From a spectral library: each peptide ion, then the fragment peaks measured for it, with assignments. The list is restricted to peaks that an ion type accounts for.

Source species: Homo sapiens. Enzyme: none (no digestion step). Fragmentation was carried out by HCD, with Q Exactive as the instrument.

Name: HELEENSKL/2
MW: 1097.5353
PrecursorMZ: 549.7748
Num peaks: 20
84.045 17 Imm-E-H2O
84.081 48 Imm-K-NH3
86.097 92 Imm-L/I
102.055 30 Imm-E
110.072 100 Imm-H
132.102 32 y1
239.114 16 a2
249.096 15 b2-H2O
260.197 10 y2
267.109 48 b2
380.194 15 b3
475.719 10 b8-NH3²⁺
509.232 8 b4
540.771 22 precursor-H2O²⁺
541.257 20 precursor-NH3²⁺
638.280 8 b5
752.327 10 b6
832.447 16 y7
839.351 15 b7
961.494 9 y8
How sure: 0.99

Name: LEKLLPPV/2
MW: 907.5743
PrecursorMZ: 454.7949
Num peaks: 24
70.066 44 Imm-P
72.082 37 Imm-V
84.045 11 Imm-E-H2O
84.081 13 Imm-K-NH3
86.097 100 Imm-L/I
102.055 12 Imm-E
197.128 6 y2-H2O
199.181 5 internal LL-CO
215.139 69 y2
227.175 6 internal LL
243.133 20 b2
312.192 78 y3
333.731 30 y6²⁺
347.728 11 b6²⁺
355.270 4 internal KLL
371.233 4 b3
452.325 4 internal KLLP
466.302 8 b4-H2O
484.313 15 b4
569.403 5 a5
597.397 23 b5
666.454 12 y6
694.449 13 b6
795.495 5 y7
How sure: 0.99

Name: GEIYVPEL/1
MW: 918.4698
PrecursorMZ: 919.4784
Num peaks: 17
70.066 16 Imm-P
72.082 18 Imm-V
84.045 4 Imm-E-H2O
86.097 42 Imm-L/I
102.055 5 Imm-E
132.102 7 y1
136.076 13 Imm-Y
187.071 7 b2
243.134 10 y2-H2O
272.160 5 a3
300.155 55 b3
358.197 100 y3
435.225 17 a4
457.270 9 y4
463.219 38 b4
534.293 23 a5
562.288 17 b5
How sure: 0.99

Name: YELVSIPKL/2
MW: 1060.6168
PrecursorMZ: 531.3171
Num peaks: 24
84.045 4 Imm-E-H2O
84.081 9 Imm-K-NH3
86.097 85 Imm-L/I
102.055 7 Imm-E
132.102 22 y1
136.076 86 Imm-Y
183.150 8 internal IP-CO
185.165 9 internal LV-CO
201.125 5 internal SI
211.144 11 internal IP
213.159 6 internal LV
215.139 4 internal EL-CO
226.155 46 internal PK
243.135 5 internal EL
260.197 10 y2
265.118 72 a2
293.113 90 b2
357.250 100 y3
406.198 23 b3
470.336 7 y4
557.366 25 y5
656.435 21 y6
769.518 44 y7
898.565 9 y8
How sure: 0.99